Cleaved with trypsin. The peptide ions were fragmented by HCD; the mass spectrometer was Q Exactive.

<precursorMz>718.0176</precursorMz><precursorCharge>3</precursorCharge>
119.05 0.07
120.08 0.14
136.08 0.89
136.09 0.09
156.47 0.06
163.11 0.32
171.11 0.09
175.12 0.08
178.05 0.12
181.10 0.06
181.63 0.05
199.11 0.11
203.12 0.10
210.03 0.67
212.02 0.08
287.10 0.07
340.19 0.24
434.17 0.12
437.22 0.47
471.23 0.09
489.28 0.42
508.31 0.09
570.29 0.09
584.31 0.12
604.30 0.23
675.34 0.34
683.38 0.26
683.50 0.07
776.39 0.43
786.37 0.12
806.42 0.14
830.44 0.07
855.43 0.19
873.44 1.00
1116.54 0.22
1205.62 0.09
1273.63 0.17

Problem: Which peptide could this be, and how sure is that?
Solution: LPELMVFGNDYPTADGTGVR
Confidence in the match: 0.99

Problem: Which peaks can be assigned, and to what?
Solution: 120.08 F immonium; 136.08 Y immonium; 171.11 int PT-CO; 175.12 y1; 181.10 int PT-H2O; 199.11 int PT; 287.10 int GND; 340.19 b3; 434.17 int FGND; 437.22 y9^2; 471.23 int PELM; 489.28 y5; 584.31 b5; 604.30 y6; 675.34 y7; 683.38 b6; 776.39 y8; 830.44 b7; 855.43 y9-H2O; 873.44 y9; 1116.54 b10

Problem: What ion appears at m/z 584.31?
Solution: m/z 584.31: b5, the first 5 residues (LPELM), charge 1+.